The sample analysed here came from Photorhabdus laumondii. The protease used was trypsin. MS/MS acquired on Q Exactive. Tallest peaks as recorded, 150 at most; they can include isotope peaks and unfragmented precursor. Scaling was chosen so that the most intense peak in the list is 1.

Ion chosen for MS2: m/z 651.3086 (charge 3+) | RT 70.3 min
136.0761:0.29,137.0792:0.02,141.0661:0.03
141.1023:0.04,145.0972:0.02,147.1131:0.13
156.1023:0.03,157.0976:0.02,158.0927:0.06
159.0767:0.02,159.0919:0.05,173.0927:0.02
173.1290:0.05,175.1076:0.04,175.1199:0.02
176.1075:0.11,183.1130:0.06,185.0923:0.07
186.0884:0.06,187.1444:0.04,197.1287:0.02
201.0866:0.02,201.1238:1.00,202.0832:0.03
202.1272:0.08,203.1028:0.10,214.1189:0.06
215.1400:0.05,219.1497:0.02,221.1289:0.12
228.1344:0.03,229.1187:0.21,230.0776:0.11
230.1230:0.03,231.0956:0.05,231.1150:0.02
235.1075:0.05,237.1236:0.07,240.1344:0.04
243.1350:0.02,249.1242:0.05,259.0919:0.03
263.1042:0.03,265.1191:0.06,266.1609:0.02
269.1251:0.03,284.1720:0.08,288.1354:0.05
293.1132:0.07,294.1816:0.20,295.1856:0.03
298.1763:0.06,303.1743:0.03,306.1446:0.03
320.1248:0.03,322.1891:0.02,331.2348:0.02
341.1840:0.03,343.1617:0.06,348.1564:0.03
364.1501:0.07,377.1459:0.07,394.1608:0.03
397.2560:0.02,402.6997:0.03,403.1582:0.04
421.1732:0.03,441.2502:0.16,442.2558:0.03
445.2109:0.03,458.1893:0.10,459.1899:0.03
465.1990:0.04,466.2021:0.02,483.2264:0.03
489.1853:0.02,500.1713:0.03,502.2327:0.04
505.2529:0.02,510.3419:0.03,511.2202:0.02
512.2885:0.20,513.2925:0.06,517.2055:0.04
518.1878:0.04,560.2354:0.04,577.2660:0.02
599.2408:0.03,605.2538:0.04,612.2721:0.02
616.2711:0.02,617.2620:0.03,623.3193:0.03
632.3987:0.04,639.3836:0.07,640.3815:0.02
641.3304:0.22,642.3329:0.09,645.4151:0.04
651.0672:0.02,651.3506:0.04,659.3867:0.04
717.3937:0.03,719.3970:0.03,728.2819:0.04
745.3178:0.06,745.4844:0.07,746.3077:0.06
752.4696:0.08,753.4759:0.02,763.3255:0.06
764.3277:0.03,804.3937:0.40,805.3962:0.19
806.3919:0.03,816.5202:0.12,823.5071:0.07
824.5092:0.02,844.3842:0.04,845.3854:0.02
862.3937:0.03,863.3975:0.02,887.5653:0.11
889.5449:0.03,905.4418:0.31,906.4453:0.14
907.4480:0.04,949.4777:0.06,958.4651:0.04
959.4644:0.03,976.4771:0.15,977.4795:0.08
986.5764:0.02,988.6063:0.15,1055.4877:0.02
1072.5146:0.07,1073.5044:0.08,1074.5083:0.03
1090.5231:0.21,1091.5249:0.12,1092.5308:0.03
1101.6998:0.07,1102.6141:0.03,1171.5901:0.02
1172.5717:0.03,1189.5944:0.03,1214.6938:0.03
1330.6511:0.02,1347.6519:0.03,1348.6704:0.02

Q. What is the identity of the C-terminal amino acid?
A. Lysine [K].

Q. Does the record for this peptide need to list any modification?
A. None.

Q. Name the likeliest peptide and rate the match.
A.
1. DLNDFGTVNATYEAFFK - 0.99

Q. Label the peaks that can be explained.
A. a2 201.1238, y6 804.3937, y7 905.4418, imm Y 136.0761, y5 641.3304, y9 1090.5231, b2 229.1187, y2 294.1816, y4 512.2885, y6 isotope 805.3962, y3 441.2502, y8 976.4771, y7 isotope 906.4453, y1 147.1131, y9 isotope 1091.5249, y3++ 221.1289, int ND 230.0776, b4 458.1893, y5 isotope 642.3329, y9-NH3 1073.5044, y8 isotope 977.4795, a2 isotope 202.1272, int YE 293.1132, int YEA 364.1501, int TY-CO 237.1236, int NDF 377.1459, y9-H2O 1072.5146, b7-H2O 745.3178, int TY 265.1191, int VN 214.1189, int NA-CO 158.0927, b3 343.1617, int NA 186.0884, b7 763.3255, y4 isotope 513.2925, int DF-CO 235.1075, int FGT-H2O 288.1354, b8-H2O 844.3842, y8-H2O 958.4651, int ATYE 465.1990, b5 605.2538, y7 2nd isotope 907.4480, y9-NH3 isotope 1074.5083, b7 isotope 764.3277, y6 2nd isotope 806.3919, y3 isotope 442.2558, y9 2nd isotope 1092.5308, int GT-H2O 141.0661, y2 isotope 295.1856, b8 862.3937, int LN 228.1344, int EAF 348.1564, y10 1189.5944, int TYE 394.1608, int ND-CO 202.0832, y12 1347.6519, int FGT 306.1446, y8-H2O isotope 959.4644, int DF 263.1042, b2 isotope 230.1230, y6++ 402.6997, int DFGT 421.1732, y5-H2O 623.3193, b4 isotope 459.1899, int DFG 320.1248, y10-NH3 1172.5717, int GT 159.0767, int EA 201.0866, int AT 173.0927, b8-H2O isotope 845.3854, int YEAF 511.2202, int ATYE isotope 466.2021, a5 577.2660, imm Y isotope 137.0792, int AT-CO 145.0972, y10-H2O 1171.5901, b8 isotope 863.3975, y12 isotope 1348.6704

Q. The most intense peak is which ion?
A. The identity of the m/z 201.1238 peak is a2: the first 2 residues (DL), charge 1+, minus CO.